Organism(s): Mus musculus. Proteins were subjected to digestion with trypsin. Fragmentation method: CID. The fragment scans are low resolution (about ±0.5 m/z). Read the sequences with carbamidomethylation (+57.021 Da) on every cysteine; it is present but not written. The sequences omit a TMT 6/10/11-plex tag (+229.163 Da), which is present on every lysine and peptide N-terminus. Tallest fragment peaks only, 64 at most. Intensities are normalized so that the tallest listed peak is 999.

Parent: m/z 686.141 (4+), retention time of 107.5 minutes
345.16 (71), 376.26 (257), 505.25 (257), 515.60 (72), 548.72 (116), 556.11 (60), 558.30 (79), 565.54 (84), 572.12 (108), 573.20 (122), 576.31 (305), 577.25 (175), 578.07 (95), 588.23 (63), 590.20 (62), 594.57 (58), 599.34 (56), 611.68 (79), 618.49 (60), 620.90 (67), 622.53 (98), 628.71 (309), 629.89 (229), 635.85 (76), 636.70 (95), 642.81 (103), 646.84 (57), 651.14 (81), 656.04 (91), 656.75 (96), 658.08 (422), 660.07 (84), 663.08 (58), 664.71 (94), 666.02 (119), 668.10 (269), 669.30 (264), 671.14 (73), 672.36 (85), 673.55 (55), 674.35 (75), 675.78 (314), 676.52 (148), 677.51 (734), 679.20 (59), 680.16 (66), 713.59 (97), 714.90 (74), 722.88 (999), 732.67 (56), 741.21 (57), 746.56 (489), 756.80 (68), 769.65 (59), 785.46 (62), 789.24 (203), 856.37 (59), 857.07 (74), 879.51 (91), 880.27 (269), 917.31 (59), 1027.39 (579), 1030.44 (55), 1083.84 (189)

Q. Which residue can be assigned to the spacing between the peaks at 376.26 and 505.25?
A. Gap: 128.99 | Match: glutamate (E) | Residue mass: 129.04

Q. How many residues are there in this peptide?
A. 21 amino acid residues.

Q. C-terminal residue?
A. Lysine (K)

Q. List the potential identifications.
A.
1. VCLIQGTIEALNAVHGFIAEK (confidence 0.99)

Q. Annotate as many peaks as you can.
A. 345.16 -> y4^2, 376.26 -> y1, 505.25 -> y2, 558.30 -> y3-18, 565.54 -> y8^2, 576.31 -> y3, 622.53 -> b9^2, 658.08 -> y10^2 or b10^2, 672.36 -> y4-17, 676.52 -> y17^3, 1027.39 -> b17^2, 1030.44 -> y7, 1083.84 -> b18^2

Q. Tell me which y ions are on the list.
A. y1, y2, y3, y4, y7, y8 and y17.

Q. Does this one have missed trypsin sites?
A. Zero.

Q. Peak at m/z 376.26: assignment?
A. The peak at m/z 376.26 is the ion y1, which here means the last residue (K), charge 1+.

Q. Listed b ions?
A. b9, b17 and b18.